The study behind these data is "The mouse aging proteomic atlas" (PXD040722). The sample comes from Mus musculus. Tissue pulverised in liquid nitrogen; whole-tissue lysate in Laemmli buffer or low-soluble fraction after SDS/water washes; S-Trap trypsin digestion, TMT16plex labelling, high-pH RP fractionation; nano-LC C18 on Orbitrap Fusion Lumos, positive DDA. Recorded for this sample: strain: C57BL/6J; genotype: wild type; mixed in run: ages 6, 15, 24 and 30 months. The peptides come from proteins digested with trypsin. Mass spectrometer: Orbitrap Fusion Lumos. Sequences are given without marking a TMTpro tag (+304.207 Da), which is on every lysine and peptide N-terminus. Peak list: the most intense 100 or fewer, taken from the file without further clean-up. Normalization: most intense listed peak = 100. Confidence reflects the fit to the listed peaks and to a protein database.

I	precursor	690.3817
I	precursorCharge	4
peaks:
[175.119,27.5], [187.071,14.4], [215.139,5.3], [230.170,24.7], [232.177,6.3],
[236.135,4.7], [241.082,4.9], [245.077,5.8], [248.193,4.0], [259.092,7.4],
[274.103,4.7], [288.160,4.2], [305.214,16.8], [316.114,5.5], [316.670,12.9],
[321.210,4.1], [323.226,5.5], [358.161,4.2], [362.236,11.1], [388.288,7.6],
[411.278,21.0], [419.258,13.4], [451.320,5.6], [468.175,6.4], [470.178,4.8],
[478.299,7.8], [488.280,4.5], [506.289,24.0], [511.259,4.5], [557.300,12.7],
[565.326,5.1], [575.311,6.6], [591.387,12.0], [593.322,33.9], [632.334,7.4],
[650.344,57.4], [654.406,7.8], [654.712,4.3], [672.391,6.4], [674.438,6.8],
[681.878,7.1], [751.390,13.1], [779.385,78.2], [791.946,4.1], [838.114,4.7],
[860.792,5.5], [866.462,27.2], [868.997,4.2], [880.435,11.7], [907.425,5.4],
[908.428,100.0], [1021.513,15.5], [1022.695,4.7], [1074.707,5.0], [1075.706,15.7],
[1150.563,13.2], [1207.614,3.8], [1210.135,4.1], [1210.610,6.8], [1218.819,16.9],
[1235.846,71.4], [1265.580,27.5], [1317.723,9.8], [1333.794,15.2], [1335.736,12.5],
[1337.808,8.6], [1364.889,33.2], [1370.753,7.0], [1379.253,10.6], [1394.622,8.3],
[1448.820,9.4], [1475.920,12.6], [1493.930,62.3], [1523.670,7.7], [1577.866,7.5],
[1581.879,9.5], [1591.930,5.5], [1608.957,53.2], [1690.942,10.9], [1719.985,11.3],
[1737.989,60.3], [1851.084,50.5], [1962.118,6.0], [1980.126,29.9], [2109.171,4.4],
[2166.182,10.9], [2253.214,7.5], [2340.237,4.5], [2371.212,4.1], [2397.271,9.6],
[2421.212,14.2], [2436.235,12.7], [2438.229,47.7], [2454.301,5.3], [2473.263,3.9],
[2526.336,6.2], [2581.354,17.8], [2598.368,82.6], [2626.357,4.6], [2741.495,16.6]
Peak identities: y1 175.119, GE internal 187.071, EE-H2O internal 241.082, ED internal 245.077, EE internal 259.092, SGE internal 274.103, whole tag 305.214, GEE internal 316.114, LED internal 358.161, b1 362.236, b2 419.258, a3 478.299, b3-H2O 488.280, b3 506.289, a4 565.326, b4-H2O 575.311, b4 593.322, b5-H2O 632.334, b5 650.344, y6-NH3^2+ 674.438, a6 751.390, b6 779.385, a7 880.435, b7 908.428, b8 1021.513, y3-NH3 1022.695, b9 1150.563, y5-NH3 1218.819, y5 1235.846, b10 1265.580, y6 1364.889, b11 1394.622, y7-H2O 1475.920, y7 1493.930, b12 1523.670, y8-NH3 1591.930, y8 1608.957, y9-H2O 1719.985, y9 1737.989, y10 1851.084, y11-H2O 1962.118, y11 1980.126, y12 2109.171, y13 2166.182, y14 2253.214, y15 2340.237, y16 2397.271
Hits:
  GGSSGEELEDEEPVKKR, probability 99%
Modified residues: only the fixed ones; Molecular formula: C99[13C]21H199N25[15N]6O41; Monoisotopic mass: 2757.4966 Da; Error: +0.4 ppm; Share of listed intensity explained: 63%; Cleavages seen: 13 of 16; Protein: Hepatoma-derived growth factor-related protein 2 (Hdgfl2, Q3UMU9); Position in protein: 364-380